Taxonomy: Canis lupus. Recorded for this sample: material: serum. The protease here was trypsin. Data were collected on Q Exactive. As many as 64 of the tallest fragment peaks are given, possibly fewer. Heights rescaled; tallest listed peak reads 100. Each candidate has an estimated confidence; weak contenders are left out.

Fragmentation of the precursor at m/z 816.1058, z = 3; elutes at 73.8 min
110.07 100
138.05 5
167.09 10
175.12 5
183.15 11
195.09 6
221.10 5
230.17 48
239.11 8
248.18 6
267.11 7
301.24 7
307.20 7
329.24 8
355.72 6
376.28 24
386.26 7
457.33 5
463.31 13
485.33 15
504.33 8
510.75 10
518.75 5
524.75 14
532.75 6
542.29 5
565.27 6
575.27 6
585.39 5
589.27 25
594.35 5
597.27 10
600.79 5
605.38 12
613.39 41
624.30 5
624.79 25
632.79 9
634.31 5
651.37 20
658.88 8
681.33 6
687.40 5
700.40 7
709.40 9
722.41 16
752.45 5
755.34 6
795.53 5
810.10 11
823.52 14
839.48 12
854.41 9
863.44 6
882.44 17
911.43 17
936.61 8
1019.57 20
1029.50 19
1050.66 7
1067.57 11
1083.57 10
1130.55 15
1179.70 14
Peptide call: (tmt)-VGVQPILNEHTFC(cam)AGMSK(tmt)
P(correct): 0.99
Other contenders: none found
Modifications: a TMT 6/10/11-plex tag on the N-terminus, carbamidomethylation on C13 and a TMT 6/10/11-plex tag on K18
Elemental formula: C102[13C]8H178N26[15N]2O30S2
Monoisotopic mass: 2445.2914 Da
Backbone bonds with an ion: 15 of 17
Termini: one end was not made by the enzyme
Residues whose order the peaks leave open: P5-I6, N8-E9
Identified fragments: immonium H (110.07), internal HT-H2O (221.10), tag ion (230.17), internal HT (239.11), internal EH (267.11), a1 (301.24), b1 (329.24), y1 (376.28), b2 (386.26), a3 (457.33), y2 (463.31), b3 (485.33), a4 (585.39), y3 (594.35), b4 (613.39), y9^2 (634.31), y4 (651.37), b10^2 (658.88), b11-H2O^2 (700.40), b11^2 (709.40), y5 (722.41), parent-H2O^3 (810.10), b6 (823.52), y6 (882.44), b7 (936.61), y7 (1029.50), y8 (1130.55), b9 (1179.70)